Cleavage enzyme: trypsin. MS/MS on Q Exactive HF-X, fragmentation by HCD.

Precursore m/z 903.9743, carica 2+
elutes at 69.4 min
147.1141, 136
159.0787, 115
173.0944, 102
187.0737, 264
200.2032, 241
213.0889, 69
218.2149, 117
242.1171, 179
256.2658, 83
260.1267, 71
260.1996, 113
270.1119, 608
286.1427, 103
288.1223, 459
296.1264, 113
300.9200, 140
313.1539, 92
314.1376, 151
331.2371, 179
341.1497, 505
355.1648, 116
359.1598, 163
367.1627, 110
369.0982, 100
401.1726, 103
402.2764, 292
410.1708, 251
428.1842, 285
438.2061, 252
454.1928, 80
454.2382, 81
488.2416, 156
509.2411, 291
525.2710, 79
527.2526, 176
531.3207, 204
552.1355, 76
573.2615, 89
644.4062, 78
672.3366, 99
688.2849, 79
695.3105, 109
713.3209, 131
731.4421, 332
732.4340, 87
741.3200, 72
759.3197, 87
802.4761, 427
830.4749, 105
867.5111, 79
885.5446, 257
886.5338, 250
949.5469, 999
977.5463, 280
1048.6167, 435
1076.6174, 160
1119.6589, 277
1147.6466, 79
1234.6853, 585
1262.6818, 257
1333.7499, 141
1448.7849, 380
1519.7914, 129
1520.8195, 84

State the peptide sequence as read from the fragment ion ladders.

The neutral mass is 1805.934 Da for the 2+ precursor at m/z 903.9743.

From the C-terminus, the y series, with water plus one proton (19.018) as its origin:
y1 147.1141: +128.0963 = K
y2 260.1996: +113.0855 = L/I
y3 331.2371: +71.0375 = A
y4 402.2764: +71.0393 = A
y5 531.3207: +129.0443 = E
y6 644.4062: +113.0855 = L/I
y7 731.4421: +87.0359 = S
y8 802.4761: +71.0340 = A
y9 949.5469: +147.0708 = F
y10 1048.6167: +99.0698 = V
y11 1119.6589: +71.0422 = A
y12 1234.6853: +115.0264 = D
y13 1333.7499: +99.0646 = V
y14 1448.7849: +115.0350 = perhaps D
Subtract the last y ion from the whole peptide (MH+): 358.16 = an unresolved gap

b series read N-terminus first; origin at a proton (1.007):
b(n) 187.0737: +186.0664 = tentatively W, or A + D, or E + G, order unknown
b(n) 288.1223: +101.0486 = T
b(n) 359.1598: +71.0375 = A
b(n) 573.2615: +214.1017 = tentatively D + V, order unknown
b(n) 688.2849: +115.0234 = D
b(n) 759.3197: +71.0348 = A

That gives <186.0664>TA<115.0350>VDAVFASLEAALK; these steps do not settle the rest. Mass does not tell L from I, so L stands for either.

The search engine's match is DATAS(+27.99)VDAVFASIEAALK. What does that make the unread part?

186.0664: DA, 186.064 by calculation
115.0350: S(+27.99), 115.027 by calculation
The whole peptide comes to 1805.905 Da, against 1805.934 measured.

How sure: 85%
Assignments: y1 147.1141, a2 159.0787, internal-AT 173.0944, b2 187.0737, a3 260.1267, y2 260.1996, b3-H2O 270.1119, internal-AS(+27.99)V 286.1427, b3 288.1223, y3 331.2371, b4-H2O 341.1497, b4 359.1598, internal-AS(+27.99)VD 401.1726, y4 402.2764, y5 531.3207, b6 573.2615, y6 644.4062, b7 688.2849, y7 731.4421, b8-H2O 741.3200, b8 759.3197, y8 802.4761, y9 949.5469, y10 1048.6167, y11 1119.6589, y12 1234.6853, y13 1333.7499, y14 1448.7849